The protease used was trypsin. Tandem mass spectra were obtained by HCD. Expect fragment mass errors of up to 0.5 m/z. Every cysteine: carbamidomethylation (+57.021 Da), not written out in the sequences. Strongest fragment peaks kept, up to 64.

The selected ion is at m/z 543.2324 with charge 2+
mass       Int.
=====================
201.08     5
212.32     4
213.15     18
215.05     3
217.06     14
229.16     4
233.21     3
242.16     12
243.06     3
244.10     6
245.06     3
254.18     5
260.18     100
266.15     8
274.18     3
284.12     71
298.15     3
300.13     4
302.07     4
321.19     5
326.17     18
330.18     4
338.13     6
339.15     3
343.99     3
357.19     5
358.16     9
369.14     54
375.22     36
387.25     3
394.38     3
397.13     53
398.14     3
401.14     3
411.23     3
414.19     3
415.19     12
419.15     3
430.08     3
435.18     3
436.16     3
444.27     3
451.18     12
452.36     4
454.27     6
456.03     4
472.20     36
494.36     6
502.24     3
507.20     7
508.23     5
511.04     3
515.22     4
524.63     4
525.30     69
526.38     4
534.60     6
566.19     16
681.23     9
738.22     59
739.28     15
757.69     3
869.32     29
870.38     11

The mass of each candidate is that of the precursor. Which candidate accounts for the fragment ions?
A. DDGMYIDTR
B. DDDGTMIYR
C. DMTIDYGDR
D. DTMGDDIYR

Best fit: D
Compare the matched b and y ions: 1 for A, 2 for B, 2 for C and 9 for D.

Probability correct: 99%
Peak identities: {"b2": 217.06, "y4^2": 284.12, "y2": 338.13, "y3": 451.18, "y3 13C": 452.36, "y4": 566.19, "y5": 681.23, "y6": 738.22, "y6 13C": 739.28, "y7": 869.32, "y7 13C": 870.38}